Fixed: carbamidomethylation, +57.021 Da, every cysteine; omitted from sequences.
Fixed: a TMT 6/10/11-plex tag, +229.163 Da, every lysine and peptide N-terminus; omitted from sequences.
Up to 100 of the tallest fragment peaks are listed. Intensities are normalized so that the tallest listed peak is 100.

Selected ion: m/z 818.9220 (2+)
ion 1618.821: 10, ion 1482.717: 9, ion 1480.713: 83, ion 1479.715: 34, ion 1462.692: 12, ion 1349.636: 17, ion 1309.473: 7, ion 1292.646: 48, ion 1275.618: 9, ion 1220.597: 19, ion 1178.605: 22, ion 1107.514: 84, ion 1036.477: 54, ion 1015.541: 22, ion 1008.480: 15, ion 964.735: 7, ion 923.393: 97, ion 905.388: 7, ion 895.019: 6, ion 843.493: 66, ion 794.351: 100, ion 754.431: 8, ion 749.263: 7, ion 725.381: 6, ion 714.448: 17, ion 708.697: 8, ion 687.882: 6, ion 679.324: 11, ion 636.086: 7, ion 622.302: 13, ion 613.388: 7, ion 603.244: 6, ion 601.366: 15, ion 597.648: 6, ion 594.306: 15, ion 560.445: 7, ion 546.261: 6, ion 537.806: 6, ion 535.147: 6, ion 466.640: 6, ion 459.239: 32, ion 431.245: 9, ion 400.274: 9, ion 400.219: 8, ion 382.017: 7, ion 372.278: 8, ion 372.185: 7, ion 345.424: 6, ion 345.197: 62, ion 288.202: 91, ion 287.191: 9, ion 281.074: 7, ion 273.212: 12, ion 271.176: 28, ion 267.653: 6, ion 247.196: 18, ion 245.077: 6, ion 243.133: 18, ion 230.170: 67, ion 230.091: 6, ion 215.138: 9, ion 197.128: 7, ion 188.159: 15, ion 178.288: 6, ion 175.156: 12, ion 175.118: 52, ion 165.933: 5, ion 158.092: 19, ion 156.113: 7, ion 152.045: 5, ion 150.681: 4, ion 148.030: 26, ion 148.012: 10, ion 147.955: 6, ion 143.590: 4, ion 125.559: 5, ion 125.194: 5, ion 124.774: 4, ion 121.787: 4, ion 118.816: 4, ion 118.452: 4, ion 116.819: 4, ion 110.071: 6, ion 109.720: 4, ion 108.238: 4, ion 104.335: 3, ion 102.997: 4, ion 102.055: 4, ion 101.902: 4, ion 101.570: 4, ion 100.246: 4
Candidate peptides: {"DNYGDEIAIELR": "99%"}
Modifications: only the fixed ones; Monoisotopic mass: 1635.8307 Da; Precursor mass error: -0.8 ppm; Intensity explained: 66%; Cleavages seen: 11 of 11; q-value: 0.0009; Organism: Mus musculus; Residues whose order the peaks leave open: none
Fragment assignments:
794.351,b5
923.393,b6
288.202,y2
1107.514,b8
230.170,whole tag
843.493,y7
345.197,b1
1036.477,b7
175.118,y1
1292.646,y11
459.239,b2
271.176,y2-NH3
1178.605,y10
1015.541,y9
1220.597,b9
158.092,y1-NH3
243.133,EI internal
714.448,y6
1349.636,b10
601.366,y5
594.306,a3
1008.480,a7
622.302,b3
679.324,b4
215.138,EI-CO internal
431.245,a2
1275.618,y11-NH3
400.219,y3-NH3
905.388,b6-H2O
245.077,DE internal
102.055,imm E

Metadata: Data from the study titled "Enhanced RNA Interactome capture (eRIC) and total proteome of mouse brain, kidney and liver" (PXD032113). Origin (species): Mus musculus. Conditions of this sample: strain: C57BL/6J; genotype: wild type. For digestion, trypsin was used. The measurements were made on Orbitrap Fusion Lumos.